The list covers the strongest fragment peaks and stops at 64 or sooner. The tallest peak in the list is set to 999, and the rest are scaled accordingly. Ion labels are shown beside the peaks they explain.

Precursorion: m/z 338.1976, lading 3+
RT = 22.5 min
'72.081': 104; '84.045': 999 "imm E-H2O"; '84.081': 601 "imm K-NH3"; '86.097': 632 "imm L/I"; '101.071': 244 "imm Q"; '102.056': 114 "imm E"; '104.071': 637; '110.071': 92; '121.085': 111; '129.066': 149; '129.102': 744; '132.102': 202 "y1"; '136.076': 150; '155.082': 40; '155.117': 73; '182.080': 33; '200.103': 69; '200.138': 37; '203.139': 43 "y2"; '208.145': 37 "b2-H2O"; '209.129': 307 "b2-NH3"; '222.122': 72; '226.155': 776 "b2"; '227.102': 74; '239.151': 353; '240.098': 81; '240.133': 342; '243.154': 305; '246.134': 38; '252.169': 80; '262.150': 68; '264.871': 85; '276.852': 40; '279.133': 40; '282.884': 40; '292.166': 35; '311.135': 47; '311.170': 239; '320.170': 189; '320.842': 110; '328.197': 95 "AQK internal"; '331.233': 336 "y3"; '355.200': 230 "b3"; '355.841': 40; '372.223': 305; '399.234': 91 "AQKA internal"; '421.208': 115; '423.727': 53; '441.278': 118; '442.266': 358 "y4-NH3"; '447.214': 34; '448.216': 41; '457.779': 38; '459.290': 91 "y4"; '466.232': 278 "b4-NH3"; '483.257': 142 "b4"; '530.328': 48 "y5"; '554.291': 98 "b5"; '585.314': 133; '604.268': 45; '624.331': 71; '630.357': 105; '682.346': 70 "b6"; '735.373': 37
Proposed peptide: KPEQAQKAL (prob. 99%)
Modified residues: none | Elemental formula: C44H77N13O14 | Calculated monoisotopic mass: 1011.5713 Da | Mass error: -0.3 ppm | Share of listed intensity explained: 51% | Cleavages seen: 7 of 8 | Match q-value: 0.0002 | Protein match: Probable RNA-binding protein 19 (RBM19, Q9Y4C8) | Residues: 783-791 | Taxon: Homo sapiens | Neutral mass: 1011.571 Da | Order not fixed by the main ion series: K1-P2

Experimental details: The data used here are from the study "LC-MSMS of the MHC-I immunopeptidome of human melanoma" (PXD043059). organism=Homo sapiens. Sample conditions: extract: MHC class I immunoprecipitated peptides. Digestion enzyme: none used. Data were collected on orbitrap.